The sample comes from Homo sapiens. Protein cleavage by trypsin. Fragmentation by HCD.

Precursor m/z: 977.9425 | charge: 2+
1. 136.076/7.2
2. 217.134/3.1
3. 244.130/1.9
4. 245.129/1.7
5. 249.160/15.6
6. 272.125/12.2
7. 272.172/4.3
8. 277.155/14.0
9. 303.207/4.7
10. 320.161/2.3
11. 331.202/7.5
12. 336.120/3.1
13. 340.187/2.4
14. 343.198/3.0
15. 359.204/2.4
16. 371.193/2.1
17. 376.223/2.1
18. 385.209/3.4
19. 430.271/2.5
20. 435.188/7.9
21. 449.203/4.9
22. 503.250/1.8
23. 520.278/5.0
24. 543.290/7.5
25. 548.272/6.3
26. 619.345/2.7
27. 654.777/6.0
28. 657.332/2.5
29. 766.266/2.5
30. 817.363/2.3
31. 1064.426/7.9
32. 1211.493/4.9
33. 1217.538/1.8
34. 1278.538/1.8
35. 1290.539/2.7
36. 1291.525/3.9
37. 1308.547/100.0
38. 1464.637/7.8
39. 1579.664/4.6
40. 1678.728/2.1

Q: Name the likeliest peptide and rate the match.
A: {"YLVDGVPFSC[Carbamidomethyl]C[Carbamidomethyl]NPSSPR": "99%"}

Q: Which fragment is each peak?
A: immonium Y = 136.076 | internal-PF-CO = 217.134 | internal-PF = 245.129 | a2 = 249.160 | internal-VDG = 272.125 | y2 = 272.172 | b2 = 277.155 | y3 = 359.204 | internal-VDGV = 371.193 | b3 = 376.223 | internal-LVDG = 385.209 | a5 = 520.278 | y5 = 543.290 | b5 = 548.272 | y11++ = 654.777 | y6 = 657.332 | internal-PFSC[Carbamidomethyl]C[Carbamidomethyl]N = 766.266 | y7 = 817.363 | y9 = 1064.426 | y10 = 1211.493 | y11-H2O = 1290.539 | y11-NH3 = 1291.525 | y11 = 1308.547 | y13 = 1464.637 | y14 = 1579.664 | y15 = 1678.728

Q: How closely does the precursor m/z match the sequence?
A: By calculation the m/z is 977.9429, which means an error of -0.4 ppm.

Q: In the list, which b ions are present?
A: b2, b3 and b5.

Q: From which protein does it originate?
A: Peripherin-2 (PRPH2, P23942), residues 204 to 220.